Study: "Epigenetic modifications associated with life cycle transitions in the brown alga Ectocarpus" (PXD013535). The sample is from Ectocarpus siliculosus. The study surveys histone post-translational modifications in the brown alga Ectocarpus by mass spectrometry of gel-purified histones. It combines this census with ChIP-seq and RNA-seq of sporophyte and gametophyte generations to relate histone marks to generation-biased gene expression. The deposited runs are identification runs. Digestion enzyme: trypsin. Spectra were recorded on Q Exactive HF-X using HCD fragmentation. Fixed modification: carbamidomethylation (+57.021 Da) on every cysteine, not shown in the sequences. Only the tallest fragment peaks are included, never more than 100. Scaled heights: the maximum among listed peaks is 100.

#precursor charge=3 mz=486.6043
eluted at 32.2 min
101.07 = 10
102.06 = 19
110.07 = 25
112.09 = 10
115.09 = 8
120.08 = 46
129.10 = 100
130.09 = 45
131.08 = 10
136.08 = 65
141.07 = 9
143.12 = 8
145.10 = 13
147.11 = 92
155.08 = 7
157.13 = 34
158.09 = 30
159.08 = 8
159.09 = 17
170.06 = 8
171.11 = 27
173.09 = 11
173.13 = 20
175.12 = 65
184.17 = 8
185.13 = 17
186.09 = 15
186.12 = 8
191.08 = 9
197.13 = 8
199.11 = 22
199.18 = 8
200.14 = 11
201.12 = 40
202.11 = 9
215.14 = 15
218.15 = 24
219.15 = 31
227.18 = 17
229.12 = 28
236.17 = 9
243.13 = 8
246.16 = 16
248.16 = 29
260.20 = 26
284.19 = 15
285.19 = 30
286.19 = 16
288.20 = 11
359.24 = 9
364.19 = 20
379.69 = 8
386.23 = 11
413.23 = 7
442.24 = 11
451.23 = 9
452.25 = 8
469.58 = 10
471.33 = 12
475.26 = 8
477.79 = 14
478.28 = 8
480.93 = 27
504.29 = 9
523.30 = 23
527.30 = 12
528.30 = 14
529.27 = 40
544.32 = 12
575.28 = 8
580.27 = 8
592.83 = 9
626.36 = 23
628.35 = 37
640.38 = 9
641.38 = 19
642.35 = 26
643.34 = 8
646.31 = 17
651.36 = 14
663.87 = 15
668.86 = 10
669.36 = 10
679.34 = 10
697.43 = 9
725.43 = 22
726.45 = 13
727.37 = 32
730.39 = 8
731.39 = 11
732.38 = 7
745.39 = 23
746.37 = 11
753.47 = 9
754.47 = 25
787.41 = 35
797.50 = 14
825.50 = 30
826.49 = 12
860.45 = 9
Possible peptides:
1. NAARPLRVEFER 99%
Mods: none; Calculated monoisotopic mass: 1456.7899 Da; Bond coverage: 6 of 11; Protein: PDZ domain-containing protein (Esi_0032_0004, D7FX00); Observed mass: 1456.791 Da; Order not fixed by the main ion series: N1-A2, A3-R4, P5-R7, F10-E11
Assignments:
175.12: y(1)
451.23: y(3)
580.27: y(4)
679.34: y(5)
523.30: y(8)²⁺
186.09: b(2)
413.23: b(4)
504.29: b(9)²⁺
642.35: b(11)²⁺
592.83: y(9)-NH3²⁺
628.35: y(10)-NH3²⁺
663.87: y(11)-NH3²⁺
158.09: a(2)
480.93: parent-NH3³⁺
102.06: imm(E)
112.09: imm(R-NH3)
120.08: imm(F)